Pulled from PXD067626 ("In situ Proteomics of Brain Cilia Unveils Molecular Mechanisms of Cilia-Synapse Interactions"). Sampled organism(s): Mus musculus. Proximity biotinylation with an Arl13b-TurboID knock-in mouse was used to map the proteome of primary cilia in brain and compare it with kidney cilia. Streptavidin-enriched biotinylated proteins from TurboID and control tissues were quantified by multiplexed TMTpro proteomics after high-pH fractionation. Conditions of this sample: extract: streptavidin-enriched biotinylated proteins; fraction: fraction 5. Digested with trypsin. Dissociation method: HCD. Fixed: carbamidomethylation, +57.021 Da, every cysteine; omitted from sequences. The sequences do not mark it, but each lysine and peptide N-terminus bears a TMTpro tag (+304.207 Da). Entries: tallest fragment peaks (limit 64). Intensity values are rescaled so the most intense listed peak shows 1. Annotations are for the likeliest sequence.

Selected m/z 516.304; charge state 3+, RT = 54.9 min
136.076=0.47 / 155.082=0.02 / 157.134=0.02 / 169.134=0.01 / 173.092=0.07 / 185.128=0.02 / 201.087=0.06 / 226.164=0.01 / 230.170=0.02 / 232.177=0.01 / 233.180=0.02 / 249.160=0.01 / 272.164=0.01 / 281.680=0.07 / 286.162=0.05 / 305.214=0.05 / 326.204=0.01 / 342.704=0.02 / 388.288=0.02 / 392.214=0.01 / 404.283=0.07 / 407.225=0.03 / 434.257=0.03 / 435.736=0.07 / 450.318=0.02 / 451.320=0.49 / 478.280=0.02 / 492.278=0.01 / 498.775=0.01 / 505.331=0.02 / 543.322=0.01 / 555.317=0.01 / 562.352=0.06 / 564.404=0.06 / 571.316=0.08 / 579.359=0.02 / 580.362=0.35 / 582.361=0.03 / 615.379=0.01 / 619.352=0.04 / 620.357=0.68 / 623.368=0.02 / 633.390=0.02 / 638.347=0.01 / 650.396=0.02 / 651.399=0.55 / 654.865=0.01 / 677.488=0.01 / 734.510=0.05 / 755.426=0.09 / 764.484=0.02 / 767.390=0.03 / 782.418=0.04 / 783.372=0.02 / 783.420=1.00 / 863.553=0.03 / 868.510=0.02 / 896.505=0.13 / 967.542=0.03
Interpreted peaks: Imm-Y at 136.076 | int. IA-CO at 157.134 | int. AE-CO at 173.092 | int. IA at 185.128 | int. AE at 201.087 | y(1)++ at 226.164 | y(2)-H2O++ at 281.680 | intact tag at 305.214 | y(3)++ at 326.204 | b(1) at 404.283 | y(1) at 451.320 | b(2) at 505.331 | y(2)-H2O at 562.352 | y(2) at 580.362 | b(3) at 620.357 | y(3)-H2O at 633.390 | y(3) at 651.399 | a(4) at 755.426 | y(4) at 764.484 | b(4) at 783.420 | a(5) at 868.510 | b(5) at 896.505 | b(6) at 967.542
Best candidate: VTDYIAEK
Certainty: high, 99%
Monoisotopic mass: 1545.8900 Da
Share of listed intensity explained: 83%
Backbone bonds with an ion: 7 of 7
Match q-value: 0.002
Order taken from the database: none